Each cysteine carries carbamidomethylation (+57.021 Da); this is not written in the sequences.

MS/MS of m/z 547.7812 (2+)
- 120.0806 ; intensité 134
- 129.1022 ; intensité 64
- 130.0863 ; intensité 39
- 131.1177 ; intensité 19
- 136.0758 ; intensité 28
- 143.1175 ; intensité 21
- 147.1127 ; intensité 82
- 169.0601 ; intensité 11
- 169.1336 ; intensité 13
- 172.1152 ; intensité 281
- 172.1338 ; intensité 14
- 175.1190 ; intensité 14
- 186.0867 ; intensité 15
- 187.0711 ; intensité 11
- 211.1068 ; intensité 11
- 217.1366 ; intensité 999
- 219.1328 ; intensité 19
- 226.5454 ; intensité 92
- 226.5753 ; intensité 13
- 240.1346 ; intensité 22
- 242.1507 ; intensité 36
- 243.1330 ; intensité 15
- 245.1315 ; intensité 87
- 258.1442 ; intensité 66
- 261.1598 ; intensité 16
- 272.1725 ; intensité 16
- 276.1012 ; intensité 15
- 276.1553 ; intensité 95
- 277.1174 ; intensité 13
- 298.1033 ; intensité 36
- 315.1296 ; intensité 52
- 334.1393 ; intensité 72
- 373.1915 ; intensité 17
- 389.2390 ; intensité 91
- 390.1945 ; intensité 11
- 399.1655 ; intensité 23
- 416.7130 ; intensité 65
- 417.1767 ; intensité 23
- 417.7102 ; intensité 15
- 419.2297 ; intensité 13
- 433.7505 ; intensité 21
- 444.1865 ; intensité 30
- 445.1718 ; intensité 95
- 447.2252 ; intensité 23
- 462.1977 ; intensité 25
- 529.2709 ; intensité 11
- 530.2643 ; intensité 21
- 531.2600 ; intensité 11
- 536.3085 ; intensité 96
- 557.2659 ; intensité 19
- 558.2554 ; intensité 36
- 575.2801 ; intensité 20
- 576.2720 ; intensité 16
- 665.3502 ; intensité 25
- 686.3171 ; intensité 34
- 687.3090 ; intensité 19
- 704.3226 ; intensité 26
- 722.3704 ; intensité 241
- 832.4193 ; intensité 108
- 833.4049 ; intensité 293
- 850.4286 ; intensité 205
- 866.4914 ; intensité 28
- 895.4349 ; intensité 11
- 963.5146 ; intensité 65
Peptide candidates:
1. MIQGEFLEK	confident, 99%
PTMs: none
Theoretical neutral mass: 1093.5478 Da
Precursor error: +0.1 ppm
Bond coverage: 8 of 8
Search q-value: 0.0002
Source protein: Glycine--tRNA ligase beta subunit (glyS, A0ABX5QR21)
Position in protein: 252-260
Protein's organism: Fervidobacterium changbaicum
Explained peaks:
m/z 147.1127: y1
m/z 276.1553: y2
m/z 389.2390: y3
m/z 536.3085: y4
m/z 665.3502: y5
m/z 722.3704: y6
m/z 850.4286: y7
m/z 963.5146: y8
m/z 245.1315: b2
m/z 373.1915: b3
m/z 129.1022: y1-18
m/z 130.0863: y1-17
m/z 258.1442: y2-18
m/z 832.4193: y7-18
m/z 833.4049: y7-17
m/z 416.7130: y7-18^2
m/z 217.1366: a2
m/z 169.0601: internal-GE-18
m/z 186.0867: internal-QG
m/z 187.0711: internal-GE
m/z 242.1507: internal-IQ
m/z 243.1330: internal-LE
m/z 261.1598: internal-FL
m/z 277.1174: internal-EF
m/z 315.1296: internal-QGE
m/z 334.1393: internal-GEF
m/z 447.2252: internal-GEFL
m/z 462.1977: internal-QGEF
m/z 120.0806: imm F

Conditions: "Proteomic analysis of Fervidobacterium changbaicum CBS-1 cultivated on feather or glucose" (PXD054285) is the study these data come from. The sample analysed here came from Fervidobacterium changbaicum. Conditions of this sample: strain: CBS-1; genome: CP026721. Peptides were generated by digestion with trypsin. Data were collected on Orbitrap Exploris 480.